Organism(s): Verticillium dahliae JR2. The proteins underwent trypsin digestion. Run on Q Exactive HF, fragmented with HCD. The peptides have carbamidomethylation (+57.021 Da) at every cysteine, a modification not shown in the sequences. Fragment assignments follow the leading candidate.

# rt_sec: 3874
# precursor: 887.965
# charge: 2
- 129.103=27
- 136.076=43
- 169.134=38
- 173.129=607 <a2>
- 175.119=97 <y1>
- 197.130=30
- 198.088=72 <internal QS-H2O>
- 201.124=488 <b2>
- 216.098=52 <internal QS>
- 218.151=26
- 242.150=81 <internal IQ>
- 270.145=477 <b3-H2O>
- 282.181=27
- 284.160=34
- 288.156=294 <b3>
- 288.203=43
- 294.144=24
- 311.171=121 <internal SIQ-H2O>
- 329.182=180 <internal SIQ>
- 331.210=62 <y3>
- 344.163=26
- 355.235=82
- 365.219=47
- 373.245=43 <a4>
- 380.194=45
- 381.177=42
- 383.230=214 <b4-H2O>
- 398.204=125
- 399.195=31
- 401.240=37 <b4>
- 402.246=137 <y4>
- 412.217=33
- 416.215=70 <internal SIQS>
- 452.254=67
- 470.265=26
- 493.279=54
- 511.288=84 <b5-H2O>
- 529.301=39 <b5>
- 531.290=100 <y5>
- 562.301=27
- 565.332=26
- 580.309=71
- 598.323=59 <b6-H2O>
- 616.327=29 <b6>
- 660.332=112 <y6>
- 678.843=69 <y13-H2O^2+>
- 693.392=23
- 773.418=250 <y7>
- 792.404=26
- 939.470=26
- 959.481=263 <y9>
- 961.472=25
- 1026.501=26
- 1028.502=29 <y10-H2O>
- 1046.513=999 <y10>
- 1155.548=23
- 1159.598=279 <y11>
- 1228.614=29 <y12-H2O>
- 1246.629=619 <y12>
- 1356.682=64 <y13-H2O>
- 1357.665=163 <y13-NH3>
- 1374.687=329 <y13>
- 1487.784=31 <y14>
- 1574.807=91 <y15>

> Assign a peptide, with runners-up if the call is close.
TVSIQSISADIEEAGVR
ID confidence: very strong, 99%

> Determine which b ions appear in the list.
b2, b3, b4, b5 and b6.

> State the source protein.
Septin-type G domain-containing protein (VDGE_00736, A0A444RNI0), residues 583 to 599 (other genes whose proteins hold it: 1).